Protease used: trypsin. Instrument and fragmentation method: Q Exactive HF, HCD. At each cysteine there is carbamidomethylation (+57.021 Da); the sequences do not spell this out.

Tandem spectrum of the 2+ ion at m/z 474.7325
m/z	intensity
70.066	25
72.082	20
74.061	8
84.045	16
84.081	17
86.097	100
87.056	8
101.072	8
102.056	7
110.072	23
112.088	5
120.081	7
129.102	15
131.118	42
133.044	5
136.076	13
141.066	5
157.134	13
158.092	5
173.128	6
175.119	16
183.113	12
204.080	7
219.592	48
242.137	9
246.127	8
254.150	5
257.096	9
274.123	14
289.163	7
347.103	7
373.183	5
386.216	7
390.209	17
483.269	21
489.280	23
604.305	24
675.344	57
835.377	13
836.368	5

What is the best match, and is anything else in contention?
#1 LCADVTGGR (99%)

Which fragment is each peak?
72.082 (immonium V), 74.061 (immonium T), 86.097 (immonium L/I), 112.088 (immonium R-NH3), 133.044 (immonium C(cam)), 158.092 (y1-NH3), 175.119 (y1), 246.127 (a2), 274.123 (b2), 289.163 (y3), 347.103 (CAD internal), 373.183 (y4-NH3), 390.209 (y4), 489.280 (y5), 604.305 (y6), 675.344 (y7), 835.377 (y8)

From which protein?
COPI associated protein, putative (BN1205_073890, B9PKM9), residues 223 to 231.

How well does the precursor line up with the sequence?
Taking 474.7320 as the calculated m/z, the error equals +1.0 ppm.

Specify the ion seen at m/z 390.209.
m/z 390.209 is y4: the last 4 residues (TGGR), charge 1+.